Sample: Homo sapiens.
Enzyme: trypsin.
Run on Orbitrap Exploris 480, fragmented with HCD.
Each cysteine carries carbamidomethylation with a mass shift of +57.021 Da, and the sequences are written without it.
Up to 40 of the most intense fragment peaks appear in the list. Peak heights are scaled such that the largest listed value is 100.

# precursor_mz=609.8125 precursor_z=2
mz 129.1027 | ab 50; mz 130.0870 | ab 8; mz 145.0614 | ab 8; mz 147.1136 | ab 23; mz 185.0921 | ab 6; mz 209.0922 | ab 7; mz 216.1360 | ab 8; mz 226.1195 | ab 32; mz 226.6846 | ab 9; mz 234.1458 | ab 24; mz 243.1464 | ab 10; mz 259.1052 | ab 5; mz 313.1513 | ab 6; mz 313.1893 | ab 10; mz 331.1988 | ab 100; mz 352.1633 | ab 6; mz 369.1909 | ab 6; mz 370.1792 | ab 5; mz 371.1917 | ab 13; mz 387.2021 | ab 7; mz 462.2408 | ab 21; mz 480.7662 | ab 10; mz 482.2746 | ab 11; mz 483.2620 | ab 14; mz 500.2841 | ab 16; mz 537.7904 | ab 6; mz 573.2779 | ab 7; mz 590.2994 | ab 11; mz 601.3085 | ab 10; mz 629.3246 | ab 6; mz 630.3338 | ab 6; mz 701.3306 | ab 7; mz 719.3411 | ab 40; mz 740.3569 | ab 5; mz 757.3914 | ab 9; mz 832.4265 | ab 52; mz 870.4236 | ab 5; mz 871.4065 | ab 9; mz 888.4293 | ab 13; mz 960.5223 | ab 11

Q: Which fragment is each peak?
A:
ion	m/z
y_1 +K	147.1136
y_2 +S	234.1458
y_3 +P	331.1988
y_4 +M	462.2408
y_5 +Q	590.2994
y_6 +E	719.3411
y_7 +L	832.4265
y_8 +K	960.5223
y_8++	480.7662
y_9++ +N	537.7904
b_2 +GS	145.0614
b_3 +N	259.1052
b_4 +K	387.2021
b_5 +L	500.2841
b_6 +E	629.3246
b_7 +Q	757.3914
b_8 +M	888.4293
y_1-H2O	129.1027
y_1-NH3	130.0870
y_2-H2O	216.1360
y_3-H2O	313.1893
y_5-NH3	573.2779
y_6-H2O	701.3306
b_4-H2O	369.1909
b_5-H2O	482.2746
b_5-NH3	483.2620
b_7-NH3	740.3569
b_8-H2O	870.4236
b_8-NH3	871.4065
PS internal	185.0921
NK internal	243.1464
LEQ internal	371.1917

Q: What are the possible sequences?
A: GSNKLEQMPSK (0.99)

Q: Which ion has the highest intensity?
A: Ion y_3 is the peak at m/z 331.1988: the last 3 residues (PSK), charge 1+.